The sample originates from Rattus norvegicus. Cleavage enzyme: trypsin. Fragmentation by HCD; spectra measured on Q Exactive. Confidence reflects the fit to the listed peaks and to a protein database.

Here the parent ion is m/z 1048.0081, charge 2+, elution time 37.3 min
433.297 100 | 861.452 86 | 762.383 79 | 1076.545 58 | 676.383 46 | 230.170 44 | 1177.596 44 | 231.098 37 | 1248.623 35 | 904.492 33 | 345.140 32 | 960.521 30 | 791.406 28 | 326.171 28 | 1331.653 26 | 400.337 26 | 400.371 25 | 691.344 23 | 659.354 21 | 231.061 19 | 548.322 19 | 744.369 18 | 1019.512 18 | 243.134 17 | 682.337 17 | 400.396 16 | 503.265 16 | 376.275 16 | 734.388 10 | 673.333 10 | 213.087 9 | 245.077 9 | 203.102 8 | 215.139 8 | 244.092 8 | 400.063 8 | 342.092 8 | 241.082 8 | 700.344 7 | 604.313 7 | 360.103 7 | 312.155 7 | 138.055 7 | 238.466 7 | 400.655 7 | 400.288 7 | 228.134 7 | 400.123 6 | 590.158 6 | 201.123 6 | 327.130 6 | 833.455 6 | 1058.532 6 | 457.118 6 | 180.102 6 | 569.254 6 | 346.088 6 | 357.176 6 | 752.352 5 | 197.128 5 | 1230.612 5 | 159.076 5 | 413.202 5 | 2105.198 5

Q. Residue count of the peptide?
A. Residues: 17.

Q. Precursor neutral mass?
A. 2094.002 Da = 2 × (m/z − 1.00728).

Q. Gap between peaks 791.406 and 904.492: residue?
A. For a gap of 113.086, the match is leucine or isoleucine (L/I), with residue mass 113.084.

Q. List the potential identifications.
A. EITENLM[+15.9949]ATGDLDQDGK[+229.1629]
Confidence: high, 99%

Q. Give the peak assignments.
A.
159.076	internal TG
203.102	internal TE-CO
213.087	internal TE-H2O
215.139	a2
228.134	internal NL
230.170	tag ion
231.098	internal TE
243.134	b2
244.092	internal EN
326.171	b3-H2O
327.130	internal TEN-H2O
345.140	internal TEN
357.176	internal ENL
376.275	y1
433.297	y2
548.322	y3
569.254	b5-H2O
659.354	y4-NH3
676.383	y4
682.337	b6-H2O
700.344	b6
791.406	y5
904.492	y6
1019.512	y7
1058.532	y8-H2O
1076.545	y8
1177.596	y9
1230.612	y10-H2O
1248.623	y10
1331.653	y11-CH4SO

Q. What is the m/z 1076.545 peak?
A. The peak at m/z 1076.545 is y8: the last 8 residues (GDLDQDGK), charge 1+.

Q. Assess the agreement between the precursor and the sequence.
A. Calculated m/z 1048.0068 implies an error of +1.3 ppm.